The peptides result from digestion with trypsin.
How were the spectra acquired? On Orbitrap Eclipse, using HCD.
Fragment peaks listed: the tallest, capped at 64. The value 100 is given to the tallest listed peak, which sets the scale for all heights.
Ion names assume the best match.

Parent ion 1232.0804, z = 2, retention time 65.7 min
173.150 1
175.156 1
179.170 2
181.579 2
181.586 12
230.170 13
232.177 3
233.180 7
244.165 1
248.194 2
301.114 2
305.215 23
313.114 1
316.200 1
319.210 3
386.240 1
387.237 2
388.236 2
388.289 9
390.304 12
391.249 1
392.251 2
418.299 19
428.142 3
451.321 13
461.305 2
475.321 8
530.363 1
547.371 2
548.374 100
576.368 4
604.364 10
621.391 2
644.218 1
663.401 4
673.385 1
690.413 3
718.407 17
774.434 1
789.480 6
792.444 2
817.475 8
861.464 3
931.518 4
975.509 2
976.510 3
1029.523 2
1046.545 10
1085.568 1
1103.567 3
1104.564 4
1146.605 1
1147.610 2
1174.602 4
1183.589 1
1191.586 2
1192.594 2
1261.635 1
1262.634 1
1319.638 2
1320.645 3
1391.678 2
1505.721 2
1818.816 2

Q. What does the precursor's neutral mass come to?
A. It is 2462.146 Da, since (m/z − 1.00728) × 2 gives that value.

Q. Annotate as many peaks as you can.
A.
- y2, 548.374
- cleaved tag, 305.215
- b1, 418.299
- b4, 718.407
- y1, 451.321
- a1, 390.304
- b3, 604.364
- b7, 1046.545
- b5, 817.475
- b2, 475.321
- a5, 789.480
- b6, 931.518
- a3, 576.368
- y3, 663.401
- b8 isotope, 1104.564
- b9, 1174.602
- a4, 690.413
- b8, 1103.567
- y5-H3PO4, 861.464
- y10-H3PO4 isotope, 1320.645
- y6-H3PO4 isotope, 976.510
- b7-NH3, 1029.523
- y6-H3PO4, 975.509
- y10-H3PO4, 1319.638
- y8-H3PO4 isotope, 1192.594
- a9 isotope, 1147.610
- y8-H3PO4, 1191.586
- int(GEN), 301.114
- y4, 792.444
- a9, 1146.605
- y4-H2O, 774.434
- y2-H2O, 530.363
- b10 isotope, 1262.634
- b10, 1261.635

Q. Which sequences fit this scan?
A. [TMTpro]-LGENVNDGASENS[Phospho]EDPK[TMTpro] - 0.99

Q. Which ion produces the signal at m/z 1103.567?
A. The m/z 1103.567 peak is b8, meaning the first 8 residues (LGENVNDG), charge 1+.

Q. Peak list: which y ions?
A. y1, y2, y3 and y4.

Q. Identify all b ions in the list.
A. b1, b2, b3, b4, b5, b6, b7, b8, b9 and b10.